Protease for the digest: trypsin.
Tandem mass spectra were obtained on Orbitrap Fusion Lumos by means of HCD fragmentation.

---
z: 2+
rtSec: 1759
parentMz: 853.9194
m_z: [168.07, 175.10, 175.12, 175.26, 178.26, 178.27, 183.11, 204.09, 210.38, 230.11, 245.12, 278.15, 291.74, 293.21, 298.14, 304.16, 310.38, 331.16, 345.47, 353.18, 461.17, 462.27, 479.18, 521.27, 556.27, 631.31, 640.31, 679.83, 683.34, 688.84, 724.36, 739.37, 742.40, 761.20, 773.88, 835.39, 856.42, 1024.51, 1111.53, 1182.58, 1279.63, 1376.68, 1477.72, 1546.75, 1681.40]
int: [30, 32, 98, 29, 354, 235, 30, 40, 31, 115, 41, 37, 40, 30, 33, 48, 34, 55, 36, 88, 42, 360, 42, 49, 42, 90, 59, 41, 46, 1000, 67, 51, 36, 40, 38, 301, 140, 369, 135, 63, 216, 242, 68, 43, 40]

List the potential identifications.
TQTPPASPAPQPTEER (confidence 99%)

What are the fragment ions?
y1 +R	175.12
y2 +E	304.16
y5 +PTE	631.31
y7 +PQ	856.42
y9 +PA	1024.51
y10 +S	1111.53
y10^2+	556.27
y11 +A	1182.58
y12 +P	1279.63
y12^2+	640.31
y13 +P	1376.68
y13^2+	688.84
y14 +T	1477.72
y14^2+	739.37
b2 +TQ	230.11
b3 +T	331.16
b7	683.34
y13-18^2+	679.83
int PPAS	353.18
int PPASPA	521.27

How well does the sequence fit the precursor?
The calculated value is m/z 853.9208, and the resulting error is -1.7 ppm.

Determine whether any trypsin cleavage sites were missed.
Missed cleavages: none.

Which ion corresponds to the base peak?
Ion: y13^2+. m/z: 688.84. Corresponds to the last 13 residues (PPASPAPQPTEER), charge 2+.